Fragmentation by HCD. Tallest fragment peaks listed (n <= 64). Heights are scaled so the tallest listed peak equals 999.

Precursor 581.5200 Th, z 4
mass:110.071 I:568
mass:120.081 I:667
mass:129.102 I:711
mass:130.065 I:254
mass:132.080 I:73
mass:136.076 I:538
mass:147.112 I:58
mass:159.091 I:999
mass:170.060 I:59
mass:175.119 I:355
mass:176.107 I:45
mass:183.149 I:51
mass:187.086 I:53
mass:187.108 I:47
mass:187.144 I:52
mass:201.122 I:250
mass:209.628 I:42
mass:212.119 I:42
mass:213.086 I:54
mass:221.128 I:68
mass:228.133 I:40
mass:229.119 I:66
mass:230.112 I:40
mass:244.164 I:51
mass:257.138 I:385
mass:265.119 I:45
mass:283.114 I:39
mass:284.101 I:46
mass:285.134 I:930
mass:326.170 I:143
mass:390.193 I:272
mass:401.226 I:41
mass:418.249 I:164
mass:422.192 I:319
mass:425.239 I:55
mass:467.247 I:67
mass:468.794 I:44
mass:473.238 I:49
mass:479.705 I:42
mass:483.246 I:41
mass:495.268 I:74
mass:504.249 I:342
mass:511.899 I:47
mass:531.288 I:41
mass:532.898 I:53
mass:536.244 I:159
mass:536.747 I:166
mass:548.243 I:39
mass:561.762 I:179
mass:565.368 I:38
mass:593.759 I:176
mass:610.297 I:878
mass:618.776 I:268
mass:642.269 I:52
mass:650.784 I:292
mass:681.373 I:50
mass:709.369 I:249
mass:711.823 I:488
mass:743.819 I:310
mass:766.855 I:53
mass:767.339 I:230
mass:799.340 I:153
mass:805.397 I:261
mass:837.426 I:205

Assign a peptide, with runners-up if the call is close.
HFPLDVQWNDLDYM(ox)DSRR
Assignment confidence: 99%

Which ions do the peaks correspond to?
175.119 y1; 418.249 y3; 209.628 y3^2; 422.192 y6^2; 479.705 y7^2; 536.244 y8^2; 593.759 y9^2; 650.784 y10^2; 743.819 y11^2; 285.134 b2; 495.268 b4; 610.297 b5; 709.369 b6; 837.426 b7; 401.226 y3-17; 390.193 y6-64^2; 504.249 y8-64^2; 561.762 y9-64^2; 642.269 y10-17^2; 711.823 y11-64^2; 799.340 y12-17^2; 257.138 a2; 681.373 a6; 201.122 int. LD-28; 228.133 int. VQ; 229.119 int. LD; 326.170 int. PLD; 425.239 int. PLDV; 473.238 int. FPLD; 110.071 immonium H; 120.081 immonium F; 136.076 immonium Y; 159.091 immonium W; 536.747 y8^2 M+1

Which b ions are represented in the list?
b2, b4, b5, b6 and b7.

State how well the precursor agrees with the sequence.
Against the calculated m/z of 581.5195, the error is +0.9 ppm.

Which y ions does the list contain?
y1, y3, y6, y7, y8, y9, y10 and y11.